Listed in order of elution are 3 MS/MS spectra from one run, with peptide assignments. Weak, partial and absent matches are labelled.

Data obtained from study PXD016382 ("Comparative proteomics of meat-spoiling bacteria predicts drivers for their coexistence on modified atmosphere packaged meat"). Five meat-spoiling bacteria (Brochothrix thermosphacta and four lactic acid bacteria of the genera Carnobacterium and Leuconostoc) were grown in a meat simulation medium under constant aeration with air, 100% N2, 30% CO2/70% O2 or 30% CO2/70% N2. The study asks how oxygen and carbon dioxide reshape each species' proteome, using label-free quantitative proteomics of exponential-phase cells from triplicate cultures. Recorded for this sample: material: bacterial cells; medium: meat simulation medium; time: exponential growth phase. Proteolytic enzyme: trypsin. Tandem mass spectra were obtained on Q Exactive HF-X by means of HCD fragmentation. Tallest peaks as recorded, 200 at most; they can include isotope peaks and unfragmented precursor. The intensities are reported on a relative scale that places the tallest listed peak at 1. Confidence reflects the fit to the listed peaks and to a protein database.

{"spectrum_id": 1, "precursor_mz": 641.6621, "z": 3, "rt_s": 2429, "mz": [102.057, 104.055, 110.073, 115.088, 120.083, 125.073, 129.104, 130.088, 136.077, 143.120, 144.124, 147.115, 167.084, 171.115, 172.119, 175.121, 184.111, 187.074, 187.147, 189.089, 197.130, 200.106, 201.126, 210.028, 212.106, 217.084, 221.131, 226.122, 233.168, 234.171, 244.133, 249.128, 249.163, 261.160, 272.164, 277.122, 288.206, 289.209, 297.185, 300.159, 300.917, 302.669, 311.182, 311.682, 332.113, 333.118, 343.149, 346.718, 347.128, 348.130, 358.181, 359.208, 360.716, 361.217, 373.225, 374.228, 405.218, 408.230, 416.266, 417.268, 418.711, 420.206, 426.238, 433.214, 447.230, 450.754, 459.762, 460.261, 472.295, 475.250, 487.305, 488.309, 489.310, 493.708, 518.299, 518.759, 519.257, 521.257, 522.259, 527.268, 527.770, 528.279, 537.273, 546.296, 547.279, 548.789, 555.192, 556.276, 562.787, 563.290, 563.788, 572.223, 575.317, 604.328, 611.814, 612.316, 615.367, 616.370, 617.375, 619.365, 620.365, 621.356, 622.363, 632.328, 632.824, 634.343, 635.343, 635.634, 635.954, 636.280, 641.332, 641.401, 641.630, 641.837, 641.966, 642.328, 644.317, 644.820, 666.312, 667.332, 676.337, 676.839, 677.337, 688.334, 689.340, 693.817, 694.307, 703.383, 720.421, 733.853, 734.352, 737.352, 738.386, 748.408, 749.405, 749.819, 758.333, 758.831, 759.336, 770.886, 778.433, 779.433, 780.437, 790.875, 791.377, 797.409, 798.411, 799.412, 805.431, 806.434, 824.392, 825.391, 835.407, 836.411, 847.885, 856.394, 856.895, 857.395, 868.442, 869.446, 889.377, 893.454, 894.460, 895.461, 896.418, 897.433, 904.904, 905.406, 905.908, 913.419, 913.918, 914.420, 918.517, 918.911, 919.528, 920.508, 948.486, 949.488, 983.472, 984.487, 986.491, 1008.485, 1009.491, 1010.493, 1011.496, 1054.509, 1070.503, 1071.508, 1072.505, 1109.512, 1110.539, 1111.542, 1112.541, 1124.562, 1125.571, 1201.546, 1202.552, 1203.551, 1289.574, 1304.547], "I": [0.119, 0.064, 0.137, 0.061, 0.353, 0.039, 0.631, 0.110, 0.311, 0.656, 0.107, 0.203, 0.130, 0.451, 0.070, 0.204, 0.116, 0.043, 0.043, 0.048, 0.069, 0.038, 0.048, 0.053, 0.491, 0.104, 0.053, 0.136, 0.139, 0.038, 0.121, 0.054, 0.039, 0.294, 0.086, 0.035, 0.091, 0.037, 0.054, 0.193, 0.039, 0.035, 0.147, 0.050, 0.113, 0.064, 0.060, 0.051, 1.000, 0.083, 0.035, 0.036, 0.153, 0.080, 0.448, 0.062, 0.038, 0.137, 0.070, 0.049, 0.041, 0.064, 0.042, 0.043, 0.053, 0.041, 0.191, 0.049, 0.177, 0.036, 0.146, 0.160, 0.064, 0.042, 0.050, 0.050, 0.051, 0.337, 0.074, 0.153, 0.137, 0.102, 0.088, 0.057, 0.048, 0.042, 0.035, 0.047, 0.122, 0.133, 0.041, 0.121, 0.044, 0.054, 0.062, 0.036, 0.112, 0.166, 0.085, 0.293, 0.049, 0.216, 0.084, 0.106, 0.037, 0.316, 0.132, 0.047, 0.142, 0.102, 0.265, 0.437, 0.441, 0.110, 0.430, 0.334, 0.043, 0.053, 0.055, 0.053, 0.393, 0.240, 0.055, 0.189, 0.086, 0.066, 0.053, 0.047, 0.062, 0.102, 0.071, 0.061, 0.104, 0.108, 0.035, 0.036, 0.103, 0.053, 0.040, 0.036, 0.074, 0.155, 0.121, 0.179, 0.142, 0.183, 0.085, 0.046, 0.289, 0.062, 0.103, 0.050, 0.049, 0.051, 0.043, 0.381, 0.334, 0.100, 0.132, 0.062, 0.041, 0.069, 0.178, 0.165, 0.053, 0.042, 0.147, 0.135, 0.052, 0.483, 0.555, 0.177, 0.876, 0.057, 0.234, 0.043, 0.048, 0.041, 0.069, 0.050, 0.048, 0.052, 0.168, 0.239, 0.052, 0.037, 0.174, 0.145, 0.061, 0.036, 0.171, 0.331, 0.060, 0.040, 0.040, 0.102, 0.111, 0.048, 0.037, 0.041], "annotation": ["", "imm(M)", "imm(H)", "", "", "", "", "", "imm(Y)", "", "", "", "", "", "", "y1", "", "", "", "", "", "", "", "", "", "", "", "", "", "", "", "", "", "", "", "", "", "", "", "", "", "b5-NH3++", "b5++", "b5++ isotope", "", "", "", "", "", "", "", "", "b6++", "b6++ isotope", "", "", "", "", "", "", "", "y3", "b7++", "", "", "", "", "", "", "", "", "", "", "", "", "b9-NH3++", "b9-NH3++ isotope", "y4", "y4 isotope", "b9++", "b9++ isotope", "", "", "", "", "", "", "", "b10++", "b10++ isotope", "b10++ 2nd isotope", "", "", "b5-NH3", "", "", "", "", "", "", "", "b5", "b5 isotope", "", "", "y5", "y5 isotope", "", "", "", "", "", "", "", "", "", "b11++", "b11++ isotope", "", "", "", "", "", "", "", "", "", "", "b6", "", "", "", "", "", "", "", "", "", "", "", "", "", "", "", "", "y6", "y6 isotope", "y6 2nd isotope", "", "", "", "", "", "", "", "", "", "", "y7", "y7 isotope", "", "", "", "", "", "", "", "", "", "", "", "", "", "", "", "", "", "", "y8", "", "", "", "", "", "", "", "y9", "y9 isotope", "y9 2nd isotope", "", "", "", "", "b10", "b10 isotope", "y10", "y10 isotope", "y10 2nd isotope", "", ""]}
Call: KLNQHVMSDAYLTNMR picked at isotope +2
Probability: 0.99
Formula: C81H133N25O25S2

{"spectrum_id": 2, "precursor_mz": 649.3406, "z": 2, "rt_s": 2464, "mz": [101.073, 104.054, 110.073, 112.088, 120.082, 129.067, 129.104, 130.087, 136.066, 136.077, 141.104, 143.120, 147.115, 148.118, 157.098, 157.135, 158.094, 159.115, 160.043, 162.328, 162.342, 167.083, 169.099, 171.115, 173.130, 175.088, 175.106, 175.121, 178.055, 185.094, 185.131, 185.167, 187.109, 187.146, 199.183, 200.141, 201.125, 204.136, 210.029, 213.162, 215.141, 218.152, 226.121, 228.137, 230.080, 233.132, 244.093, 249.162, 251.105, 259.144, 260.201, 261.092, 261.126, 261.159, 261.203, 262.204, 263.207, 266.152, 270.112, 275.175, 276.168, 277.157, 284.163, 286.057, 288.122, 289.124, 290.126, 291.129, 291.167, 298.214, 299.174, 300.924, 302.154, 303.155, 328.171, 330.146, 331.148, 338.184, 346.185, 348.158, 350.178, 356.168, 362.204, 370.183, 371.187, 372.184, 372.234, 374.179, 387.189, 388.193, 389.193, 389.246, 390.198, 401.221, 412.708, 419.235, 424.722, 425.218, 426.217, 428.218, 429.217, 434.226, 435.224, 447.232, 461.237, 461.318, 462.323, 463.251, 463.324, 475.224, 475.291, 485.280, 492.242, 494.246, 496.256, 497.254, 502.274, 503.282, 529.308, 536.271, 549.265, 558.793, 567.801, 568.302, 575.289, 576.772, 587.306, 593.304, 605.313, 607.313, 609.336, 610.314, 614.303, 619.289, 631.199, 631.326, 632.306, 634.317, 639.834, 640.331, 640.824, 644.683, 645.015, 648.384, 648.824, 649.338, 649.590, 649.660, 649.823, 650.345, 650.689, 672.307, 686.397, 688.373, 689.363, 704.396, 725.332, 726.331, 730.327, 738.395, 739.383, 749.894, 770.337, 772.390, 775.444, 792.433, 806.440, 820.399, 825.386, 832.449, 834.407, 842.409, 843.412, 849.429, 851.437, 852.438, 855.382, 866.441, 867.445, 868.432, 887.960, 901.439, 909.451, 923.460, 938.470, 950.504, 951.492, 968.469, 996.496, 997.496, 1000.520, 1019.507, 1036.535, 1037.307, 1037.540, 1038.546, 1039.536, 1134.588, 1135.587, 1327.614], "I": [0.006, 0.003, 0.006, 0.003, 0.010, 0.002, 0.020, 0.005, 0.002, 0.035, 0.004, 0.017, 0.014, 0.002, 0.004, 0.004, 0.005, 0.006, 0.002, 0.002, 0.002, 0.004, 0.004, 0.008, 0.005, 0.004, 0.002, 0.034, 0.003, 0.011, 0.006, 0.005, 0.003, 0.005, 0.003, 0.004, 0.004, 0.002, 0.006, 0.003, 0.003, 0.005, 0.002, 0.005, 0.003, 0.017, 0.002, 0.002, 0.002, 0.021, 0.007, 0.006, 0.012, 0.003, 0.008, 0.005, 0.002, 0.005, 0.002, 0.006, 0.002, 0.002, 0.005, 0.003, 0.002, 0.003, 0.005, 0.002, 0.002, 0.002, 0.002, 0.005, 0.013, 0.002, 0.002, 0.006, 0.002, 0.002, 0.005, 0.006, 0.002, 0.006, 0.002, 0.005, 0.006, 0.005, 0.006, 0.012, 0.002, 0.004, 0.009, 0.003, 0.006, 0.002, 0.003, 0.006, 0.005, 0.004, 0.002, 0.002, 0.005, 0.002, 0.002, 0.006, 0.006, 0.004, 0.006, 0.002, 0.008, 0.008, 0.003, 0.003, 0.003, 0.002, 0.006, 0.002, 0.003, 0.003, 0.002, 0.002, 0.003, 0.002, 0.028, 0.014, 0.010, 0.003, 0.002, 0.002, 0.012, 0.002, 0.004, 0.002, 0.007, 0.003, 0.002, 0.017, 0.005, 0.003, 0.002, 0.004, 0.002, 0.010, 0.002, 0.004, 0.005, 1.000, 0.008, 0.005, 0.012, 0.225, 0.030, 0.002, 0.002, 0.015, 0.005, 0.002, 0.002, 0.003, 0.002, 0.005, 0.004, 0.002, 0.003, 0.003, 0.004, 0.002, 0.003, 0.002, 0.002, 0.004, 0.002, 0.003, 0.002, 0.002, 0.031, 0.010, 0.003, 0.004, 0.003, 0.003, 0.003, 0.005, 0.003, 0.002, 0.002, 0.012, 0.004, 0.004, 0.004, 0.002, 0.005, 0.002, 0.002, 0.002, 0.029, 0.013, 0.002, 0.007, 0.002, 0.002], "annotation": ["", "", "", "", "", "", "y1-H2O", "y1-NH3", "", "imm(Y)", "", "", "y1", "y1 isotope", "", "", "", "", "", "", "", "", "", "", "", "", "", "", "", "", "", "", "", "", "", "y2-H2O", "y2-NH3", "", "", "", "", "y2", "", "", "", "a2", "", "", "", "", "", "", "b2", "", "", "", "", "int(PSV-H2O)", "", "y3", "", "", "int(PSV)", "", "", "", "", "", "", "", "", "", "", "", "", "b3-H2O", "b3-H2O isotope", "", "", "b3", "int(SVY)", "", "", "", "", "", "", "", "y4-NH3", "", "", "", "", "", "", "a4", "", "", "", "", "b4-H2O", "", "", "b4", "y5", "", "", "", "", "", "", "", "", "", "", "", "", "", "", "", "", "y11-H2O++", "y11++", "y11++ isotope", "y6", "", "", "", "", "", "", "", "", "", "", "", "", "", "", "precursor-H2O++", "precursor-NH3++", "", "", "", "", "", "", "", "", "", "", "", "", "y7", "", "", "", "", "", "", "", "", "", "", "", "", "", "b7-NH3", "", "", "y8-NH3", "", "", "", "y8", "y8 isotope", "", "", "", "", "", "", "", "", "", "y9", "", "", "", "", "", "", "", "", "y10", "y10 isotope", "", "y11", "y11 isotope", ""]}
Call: YPSVYLNGEGAK
Probability: 0.90
Formula: C59H88N14O19
Mass error: +24.4 ppm

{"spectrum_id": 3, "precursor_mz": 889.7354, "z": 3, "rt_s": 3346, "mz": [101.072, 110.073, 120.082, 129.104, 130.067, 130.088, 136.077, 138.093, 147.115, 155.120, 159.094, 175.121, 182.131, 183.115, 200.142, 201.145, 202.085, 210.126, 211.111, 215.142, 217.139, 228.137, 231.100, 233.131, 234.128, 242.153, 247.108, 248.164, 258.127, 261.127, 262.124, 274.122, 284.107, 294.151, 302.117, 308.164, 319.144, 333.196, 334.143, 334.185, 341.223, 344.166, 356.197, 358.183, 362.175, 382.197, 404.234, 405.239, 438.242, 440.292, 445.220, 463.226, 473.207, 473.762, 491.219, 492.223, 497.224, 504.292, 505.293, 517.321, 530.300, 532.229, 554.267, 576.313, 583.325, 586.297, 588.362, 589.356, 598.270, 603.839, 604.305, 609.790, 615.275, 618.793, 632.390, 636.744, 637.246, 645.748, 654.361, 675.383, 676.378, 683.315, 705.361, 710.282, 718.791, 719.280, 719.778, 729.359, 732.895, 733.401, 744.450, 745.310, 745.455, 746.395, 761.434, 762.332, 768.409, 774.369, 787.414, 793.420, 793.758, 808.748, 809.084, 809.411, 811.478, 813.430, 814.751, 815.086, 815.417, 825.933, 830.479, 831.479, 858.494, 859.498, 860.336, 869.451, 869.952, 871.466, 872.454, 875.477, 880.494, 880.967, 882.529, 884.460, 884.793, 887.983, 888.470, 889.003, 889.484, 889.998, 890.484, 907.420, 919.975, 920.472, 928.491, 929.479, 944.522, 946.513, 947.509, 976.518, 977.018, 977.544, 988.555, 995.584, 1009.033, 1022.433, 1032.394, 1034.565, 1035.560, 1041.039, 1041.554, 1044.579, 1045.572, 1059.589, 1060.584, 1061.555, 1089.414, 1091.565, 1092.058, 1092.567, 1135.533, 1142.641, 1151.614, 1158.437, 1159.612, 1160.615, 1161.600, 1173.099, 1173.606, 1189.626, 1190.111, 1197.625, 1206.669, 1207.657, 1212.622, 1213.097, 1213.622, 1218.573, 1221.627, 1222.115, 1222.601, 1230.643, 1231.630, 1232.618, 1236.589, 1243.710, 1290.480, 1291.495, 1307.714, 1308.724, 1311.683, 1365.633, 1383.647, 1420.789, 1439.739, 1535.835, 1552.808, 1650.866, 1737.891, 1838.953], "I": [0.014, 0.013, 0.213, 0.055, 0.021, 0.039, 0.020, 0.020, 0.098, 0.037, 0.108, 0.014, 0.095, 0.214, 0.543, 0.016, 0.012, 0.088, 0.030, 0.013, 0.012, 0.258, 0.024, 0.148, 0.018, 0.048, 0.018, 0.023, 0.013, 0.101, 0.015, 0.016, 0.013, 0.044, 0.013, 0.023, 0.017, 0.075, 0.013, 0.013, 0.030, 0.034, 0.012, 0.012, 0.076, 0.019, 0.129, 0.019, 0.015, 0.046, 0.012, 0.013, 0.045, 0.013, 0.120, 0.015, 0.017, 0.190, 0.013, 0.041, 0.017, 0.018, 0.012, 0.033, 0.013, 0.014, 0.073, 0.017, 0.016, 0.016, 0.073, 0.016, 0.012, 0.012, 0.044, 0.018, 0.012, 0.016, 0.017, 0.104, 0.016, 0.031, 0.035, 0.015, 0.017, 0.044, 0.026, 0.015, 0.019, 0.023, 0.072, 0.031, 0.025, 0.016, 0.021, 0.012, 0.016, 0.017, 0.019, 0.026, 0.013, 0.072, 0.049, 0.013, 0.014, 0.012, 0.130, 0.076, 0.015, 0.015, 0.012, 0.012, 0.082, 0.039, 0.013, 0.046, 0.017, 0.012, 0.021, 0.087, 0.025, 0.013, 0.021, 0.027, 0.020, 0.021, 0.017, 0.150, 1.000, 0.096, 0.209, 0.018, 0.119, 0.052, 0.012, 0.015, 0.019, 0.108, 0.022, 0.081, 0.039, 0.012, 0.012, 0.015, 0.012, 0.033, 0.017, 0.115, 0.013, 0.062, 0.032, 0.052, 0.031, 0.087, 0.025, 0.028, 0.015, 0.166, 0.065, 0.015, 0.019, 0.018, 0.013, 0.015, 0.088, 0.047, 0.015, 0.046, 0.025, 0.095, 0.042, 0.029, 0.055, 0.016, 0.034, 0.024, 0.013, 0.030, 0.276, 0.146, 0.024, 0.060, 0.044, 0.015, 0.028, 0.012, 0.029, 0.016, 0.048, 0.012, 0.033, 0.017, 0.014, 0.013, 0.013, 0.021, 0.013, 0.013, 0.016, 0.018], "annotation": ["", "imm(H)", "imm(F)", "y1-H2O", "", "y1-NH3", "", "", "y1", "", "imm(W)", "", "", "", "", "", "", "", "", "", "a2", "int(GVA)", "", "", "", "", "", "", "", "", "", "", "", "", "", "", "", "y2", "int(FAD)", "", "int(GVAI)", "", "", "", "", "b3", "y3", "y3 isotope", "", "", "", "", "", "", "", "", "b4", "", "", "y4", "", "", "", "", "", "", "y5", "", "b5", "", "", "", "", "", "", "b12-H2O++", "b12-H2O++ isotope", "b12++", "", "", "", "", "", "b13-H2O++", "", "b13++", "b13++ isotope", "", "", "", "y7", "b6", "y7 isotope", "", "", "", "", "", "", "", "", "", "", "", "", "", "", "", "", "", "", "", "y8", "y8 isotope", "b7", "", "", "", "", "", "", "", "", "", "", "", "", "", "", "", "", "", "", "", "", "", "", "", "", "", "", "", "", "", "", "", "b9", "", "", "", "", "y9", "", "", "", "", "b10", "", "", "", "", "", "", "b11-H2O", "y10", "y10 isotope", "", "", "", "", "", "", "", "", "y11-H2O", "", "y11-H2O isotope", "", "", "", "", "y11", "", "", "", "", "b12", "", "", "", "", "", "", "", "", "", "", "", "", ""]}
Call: MIHDTM[Oxidation]N[Deamidated]GDGSNFADWNGVAIAWK
Probability: 0.75
Not ruled out: MIHDTM[Oxidation]NGDGSN[Deamidated]FADWNGVAIAWK (confidence 0.15)
The fragments leave the site open.